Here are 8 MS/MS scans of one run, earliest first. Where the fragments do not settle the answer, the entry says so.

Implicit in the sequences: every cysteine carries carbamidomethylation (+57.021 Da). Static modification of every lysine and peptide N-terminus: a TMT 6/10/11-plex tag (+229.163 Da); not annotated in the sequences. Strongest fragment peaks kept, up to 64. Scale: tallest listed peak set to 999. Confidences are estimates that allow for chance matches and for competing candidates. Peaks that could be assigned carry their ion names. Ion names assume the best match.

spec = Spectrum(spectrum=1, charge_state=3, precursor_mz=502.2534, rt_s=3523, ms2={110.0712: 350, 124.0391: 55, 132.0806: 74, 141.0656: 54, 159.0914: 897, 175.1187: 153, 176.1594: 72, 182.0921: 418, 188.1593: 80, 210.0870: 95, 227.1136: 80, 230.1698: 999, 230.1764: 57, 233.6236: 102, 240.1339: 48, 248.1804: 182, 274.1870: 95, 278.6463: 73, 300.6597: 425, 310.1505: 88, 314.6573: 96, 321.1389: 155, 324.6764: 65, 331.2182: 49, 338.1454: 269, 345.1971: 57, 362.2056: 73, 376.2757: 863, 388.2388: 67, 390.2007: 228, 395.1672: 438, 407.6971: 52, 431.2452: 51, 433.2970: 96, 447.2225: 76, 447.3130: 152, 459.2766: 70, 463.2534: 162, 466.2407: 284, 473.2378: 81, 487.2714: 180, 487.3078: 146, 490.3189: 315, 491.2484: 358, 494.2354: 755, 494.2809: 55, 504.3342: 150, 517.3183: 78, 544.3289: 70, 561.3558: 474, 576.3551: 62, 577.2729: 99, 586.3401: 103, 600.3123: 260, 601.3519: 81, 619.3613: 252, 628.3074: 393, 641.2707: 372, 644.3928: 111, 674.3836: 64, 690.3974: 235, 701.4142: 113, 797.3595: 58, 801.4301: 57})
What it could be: none found

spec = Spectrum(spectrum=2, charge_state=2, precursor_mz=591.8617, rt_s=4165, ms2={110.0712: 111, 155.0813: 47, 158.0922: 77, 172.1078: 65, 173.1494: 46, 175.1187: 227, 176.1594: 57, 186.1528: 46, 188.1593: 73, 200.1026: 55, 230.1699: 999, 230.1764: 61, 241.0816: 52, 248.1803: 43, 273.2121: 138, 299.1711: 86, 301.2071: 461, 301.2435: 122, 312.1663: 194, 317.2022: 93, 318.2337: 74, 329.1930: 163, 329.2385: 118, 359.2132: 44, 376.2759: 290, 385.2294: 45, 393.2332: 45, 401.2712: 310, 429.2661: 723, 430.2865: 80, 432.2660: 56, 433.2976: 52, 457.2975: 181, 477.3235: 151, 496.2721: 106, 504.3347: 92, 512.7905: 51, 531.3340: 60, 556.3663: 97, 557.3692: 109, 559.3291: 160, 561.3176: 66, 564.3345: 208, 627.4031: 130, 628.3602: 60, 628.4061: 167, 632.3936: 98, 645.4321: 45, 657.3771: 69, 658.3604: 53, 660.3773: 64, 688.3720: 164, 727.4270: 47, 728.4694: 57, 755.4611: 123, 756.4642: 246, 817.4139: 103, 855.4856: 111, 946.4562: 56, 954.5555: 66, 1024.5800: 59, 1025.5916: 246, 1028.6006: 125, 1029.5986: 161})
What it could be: unknown
Part of the spectrum fits: SLEEEEQATPPSAHQQK [z=4] - y1 376.28, b2 430.29, y2 504.33, b3 559.33, y3 632.39, b4 688.37, b5 817.41, b6 946.46, y7 1024.58

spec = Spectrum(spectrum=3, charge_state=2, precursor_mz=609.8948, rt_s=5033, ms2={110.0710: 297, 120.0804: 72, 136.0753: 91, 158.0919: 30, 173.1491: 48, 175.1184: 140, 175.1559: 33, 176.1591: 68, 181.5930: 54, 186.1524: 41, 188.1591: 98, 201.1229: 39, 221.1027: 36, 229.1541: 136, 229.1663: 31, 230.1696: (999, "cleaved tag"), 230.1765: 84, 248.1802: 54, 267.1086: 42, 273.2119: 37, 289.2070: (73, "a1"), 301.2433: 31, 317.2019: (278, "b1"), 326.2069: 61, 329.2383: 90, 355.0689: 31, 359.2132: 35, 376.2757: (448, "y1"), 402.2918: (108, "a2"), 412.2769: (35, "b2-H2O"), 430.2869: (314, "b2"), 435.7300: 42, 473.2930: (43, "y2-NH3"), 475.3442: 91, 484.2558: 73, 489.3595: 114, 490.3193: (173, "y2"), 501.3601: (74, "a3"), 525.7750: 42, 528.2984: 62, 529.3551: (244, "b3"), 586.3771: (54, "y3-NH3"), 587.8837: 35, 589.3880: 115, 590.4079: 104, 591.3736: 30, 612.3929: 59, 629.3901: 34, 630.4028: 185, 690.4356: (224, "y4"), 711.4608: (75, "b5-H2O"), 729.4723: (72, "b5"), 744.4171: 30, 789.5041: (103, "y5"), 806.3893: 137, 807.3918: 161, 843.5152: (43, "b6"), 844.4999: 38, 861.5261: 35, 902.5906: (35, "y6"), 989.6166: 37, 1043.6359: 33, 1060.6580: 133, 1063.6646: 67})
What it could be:
- SLVSLNK | 0.55
- something unlisted | 0.45

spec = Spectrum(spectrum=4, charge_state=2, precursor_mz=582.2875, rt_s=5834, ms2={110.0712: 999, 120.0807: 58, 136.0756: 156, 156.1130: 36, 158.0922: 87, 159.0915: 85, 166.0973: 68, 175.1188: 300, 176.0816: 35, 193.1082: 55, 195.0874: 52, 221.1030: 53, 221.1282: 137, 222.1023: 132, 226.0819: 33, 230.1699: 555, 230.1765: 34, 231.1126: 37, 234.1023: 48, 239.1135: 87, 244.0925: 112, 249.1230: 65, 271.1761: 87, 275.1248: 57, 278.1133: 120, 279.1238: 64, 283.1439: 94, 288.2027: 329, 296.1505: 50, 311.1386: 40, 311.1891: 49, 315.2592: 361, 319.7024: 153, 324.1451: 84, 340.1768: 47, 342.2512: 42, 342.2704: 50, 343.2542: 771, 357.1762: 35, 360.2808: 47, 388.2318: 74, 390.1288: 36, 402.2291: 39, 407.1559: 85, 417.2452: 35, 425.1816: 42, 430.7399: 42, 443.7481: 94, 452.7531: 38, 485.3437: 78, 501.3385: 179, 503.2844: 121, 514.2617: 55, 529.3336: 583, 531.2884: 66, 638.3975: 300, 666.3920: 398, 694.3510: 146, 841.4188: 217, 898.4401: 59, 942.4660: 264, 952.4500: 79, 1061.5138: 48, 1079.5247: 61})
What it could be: no confident match

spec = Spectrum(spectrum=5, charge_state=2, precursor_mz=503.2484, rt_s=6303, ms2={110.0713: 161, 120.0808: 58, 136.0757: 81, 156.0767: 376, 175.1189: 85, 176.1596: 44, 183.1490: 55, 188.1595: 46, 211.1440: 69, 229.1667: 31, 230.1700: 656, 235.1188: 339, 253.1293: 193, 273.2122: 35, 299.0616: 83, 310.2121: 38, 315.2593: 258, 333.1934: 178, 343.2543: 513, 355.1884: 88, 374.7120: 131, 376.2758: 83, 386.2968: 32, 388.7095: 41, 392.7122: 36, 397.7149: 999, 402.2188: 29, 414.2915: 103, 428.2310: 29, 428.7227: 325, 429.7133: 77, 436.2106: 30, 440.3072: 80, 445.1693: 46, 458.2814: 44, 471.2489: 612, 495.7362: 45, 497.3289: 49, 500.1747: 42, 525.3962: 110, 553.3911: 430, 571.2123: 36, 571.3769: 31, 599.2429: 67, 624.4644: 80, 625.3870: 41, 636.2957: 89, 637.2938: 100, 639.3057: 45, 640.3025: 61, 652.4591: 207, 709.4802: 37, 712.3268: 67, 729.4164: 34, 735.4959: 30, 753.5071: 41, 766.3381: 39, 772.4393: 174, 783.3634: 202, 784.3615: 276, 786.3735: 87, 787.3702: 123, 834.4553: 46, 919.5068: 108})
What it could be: unidentified

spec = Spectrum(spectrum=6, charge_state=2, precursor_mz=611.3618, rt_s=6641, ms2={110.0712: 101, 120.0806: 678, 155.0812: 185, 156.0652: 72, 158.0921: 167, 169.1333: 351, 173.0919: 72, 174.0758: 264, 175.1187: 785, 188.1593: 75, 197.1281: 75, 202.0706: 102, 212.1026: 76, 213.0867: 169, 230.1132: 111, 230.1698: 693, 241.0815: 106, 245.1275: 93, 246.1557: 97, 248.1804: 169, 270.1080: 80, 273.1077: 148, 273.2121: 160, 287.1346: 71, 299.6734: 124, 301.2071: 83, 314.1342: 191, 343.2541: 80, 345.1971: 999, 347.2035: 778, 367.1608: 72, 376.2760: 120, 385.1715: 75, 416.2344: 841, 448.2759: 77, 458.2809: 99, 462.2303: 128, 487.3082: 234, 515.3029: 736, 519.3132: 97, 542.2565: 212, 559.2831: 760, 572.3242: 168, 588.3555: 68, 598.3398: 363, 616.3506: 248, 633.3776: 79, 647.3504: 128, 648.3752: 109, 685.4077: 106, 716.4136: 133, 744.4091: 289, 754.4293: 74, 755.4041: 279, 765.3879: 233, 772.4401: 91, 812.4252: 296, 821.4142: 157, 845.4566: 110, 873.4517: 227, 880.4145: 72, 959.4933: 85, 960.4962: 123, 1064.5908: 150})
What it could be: unassigned
Part of the spectrum fits: LDGGLSFER [z=2] - y1 175.12, b2 458.28, b3 515.30, b4 572.32, b5 685.41, y7 765.39, b6 772.44, y8 880.41

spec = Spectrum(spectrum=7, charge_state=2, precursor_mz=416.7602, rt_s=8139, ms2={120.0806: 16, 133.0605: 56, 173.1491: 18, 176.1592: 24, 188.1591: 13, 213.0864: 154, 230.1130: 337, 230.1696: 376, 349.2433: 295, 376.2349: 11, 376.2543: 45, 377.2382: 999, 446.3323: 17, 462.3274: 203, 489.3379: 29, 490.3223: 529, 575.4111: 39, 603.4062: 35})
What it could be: no reliable match

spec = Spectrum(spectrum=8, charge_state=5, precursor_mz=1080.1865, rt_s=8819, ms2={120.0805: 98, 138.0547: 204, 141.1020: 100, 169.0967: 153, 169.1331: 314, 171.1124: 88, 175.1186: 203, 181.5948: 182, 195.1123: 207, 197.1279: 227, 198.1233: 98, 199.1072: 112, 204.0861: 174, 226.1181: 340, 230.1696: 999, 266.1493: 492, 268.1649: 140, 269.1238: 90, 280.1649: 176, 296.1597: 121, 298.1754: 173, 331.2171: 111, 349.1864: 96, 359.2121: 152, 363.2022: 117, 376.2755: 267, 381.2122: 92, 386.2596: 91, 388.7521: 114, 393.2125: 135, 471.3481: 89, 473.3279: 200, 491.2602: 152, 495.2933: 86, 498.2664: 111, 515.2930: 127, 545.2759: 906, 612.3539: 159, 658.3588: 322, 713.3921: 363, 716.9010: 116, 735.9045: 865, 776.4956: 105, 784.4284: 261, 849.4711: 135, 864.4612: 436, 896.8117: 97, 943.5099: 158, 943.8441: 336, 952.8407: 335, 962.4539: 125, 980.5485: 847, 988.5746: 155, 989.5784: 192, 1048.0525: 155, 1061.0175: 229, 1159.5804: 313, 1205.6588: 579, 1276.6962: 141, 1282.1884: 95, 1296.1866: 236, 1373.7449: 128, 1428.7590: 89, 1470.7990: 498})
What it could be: no peptide assigned

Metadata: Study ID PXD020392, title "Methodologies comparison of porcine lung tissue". The sample material stems from Sus scrofa domesticus. The proteins underwent trypsin digestion. Fragmentation was carried out by HCD, with Orbitrap Fusion Lumos as the instrument.